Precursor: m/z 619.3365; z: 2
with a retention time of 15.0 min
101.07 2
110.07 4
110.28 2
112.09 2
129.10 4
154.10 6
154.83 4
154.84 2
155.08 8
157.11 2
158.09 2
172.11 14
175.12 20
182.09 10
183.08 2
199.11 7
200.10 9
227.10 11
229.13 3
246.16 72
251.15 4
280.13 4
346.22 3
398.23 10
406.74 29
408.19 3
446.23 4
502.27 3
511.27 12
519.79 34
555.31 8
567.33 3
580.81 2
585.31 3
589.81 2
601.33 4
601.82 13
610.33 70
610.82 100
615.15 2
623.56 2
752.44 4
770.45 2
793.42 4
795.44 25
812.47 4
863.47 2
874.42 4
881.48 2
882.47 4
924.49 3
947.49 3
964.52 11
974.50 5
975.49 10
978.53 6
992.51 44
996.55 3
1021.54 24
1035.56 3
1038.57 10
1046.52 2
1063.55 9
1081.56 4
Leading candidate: QAPEPLRAEAR [confident, 99%]
Modified residues: none
Molecular formula: C52H88N18O17
Calculated monoisotopic mass: 1236.6575 Da
Error: +0.8 ppm
Share of listed intensity explained: 85%
Cleavages seen: 7 of 10
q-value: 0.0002
Taxon: Homo sapiens
Precursor neutral mass: 1236.658 Da
Stretches of unproven order: P3-E4, P5-R7
Matched peaks:
101.07 2 [a1]
110.07 4 [?]
110.28 2 [?]
112.09 2 [R-NH3 immonium]
129.10 4 [?]
154.10 6 [?]
154.83 4 [?]
154.84 2 [?]
155.08 8 [?]
157.11 2 [y1-H2O]
158.09 2 [y1-NH3]
172.11 14 [a2]
175.12 20 [y1]
182.09 10 [b2-H2O]
183.08 2 [b2-NH3]
199.11 7 [int PE-CO]
200.10 9 [b2]
227.10 11 [int PE]
229.13 3 [y2-NH3]
246.16 72 [y2]
251.15 4 [?]
280.13 4 [b3-NH3]
346.22 3 [?]
398.23 10 [y7-NH3 2+]
406.74 29 [y7 2+]
408.19 3 [b4-H2O]
446.23 4 [y4]
502.27 3 [?]
511.27 12 [y9-NH3 2+]
519.79 34 [y9 2+]
555.31 8 [y10 2+]
567.33 3 [int PLRAE]
580.81 2 [?]
585.31 3 [y5-NH3]
589.81 2 [?]
601.33 4 [?]
601.82 13 [?]
610.33 70 [precursor-H2O 2+]
610.82 100 [precursor-NH3 2+]
615.15 2 [?]
623.56 2 [?]
752.44 4 [?]
770.45 2 [?]
793.42 4 [?]
795.44 25 [y7-NH3]
812.47 4 [y7]
863.47 2 [b8]
874.42 4 [?]
881.48 2 [?]
882.47 4 [?]
924.49 3 [y8-NH3]
947.49 3 [?]
964.52 11 [a9]
974.50 5 [b9-H2O]
975.49 10 [b9-NH3]
978.53 6 [?]
992.51 44 [b9]
996.55 3 [?]
1021.54 24 [y9-NH3]
1035.56 3 [a10]
1038.57 10 [y9]
1046.52 2 [b10-NH3]
1063.55 9 [b10]
1081.56 4 [?]

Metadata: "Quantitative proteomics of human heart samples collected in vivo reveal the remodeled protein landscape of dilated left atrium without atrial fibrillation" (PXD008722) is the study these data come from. Taxonomy: Homo sapiens. Sample conditions: material: right atrium biopsy; clinical group: mitral valve regurgitation; fraction: 3. The digestion used trypsin. These are HCD spectra acquired on Q Exactive.